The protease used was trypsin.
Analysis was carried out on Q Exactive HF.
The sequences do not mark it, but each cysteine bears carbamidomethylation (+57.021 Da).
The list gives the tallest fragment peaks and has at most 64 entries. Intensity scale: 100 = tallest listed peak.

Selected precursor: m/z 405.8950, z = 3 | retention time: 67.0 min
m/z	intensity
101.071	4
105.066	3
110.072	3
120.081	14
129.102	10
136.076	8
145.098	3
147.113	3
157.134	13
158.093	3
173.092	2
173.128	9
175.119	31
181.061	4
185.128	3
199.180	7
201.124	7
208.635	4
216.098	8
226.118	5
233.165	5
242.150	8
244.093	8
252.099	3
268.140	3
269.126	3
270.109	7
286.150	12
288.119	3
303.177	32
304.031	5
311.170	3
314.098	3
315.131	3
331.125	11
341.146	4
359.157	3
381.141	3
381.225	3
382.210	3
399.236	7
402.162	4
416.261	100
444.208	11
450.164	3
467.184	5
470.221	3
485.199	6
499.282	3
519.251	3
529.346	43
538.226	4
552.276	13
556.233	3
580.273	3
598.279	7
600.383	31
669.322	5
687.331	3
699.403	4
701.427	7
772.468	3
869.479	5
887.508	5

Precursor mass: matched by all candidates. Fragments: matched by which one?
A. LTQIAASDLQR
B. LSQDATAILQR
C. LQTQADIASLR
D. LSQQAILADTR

(B)

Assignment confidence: 0.99
Interpreted peaks: 175.119 (y1 +R), 303.177 (y2 +Q), 416.261 (y3 +L), 208.635 (y3^2+), 529.346 (y4 +I), 600.383 (y5 +A), 701.427 (y6 +T), 772.468 (y7 +A), 201.124 (b2 +LS), 444.208 (b4 +QD), 687.331 (b7 +ATA), 158.093 (y1-17), 286.150 (y2-17), 399.236 (y3-17), 869.479 (y8-18), 311.170 (b3-18), 598.279 (b6-18), 669.322 (b7-18), 173.128 (a2), 145.098 (internal AT-28), 157.134 (internal AI-28), 173.092 (internal AT), 185.128 (internal AI), 216.098 (internal SQ), 242.150 (internal LQ), 244.093 (internal QD), 270.109 (internal DAT-18), 288.119 (internal DAT), 315.131 (internal QDA), 331.125 (internal SQD), 359.157 (internal DATA), 402.162 (internal SQDA), 101.071 (imm Q)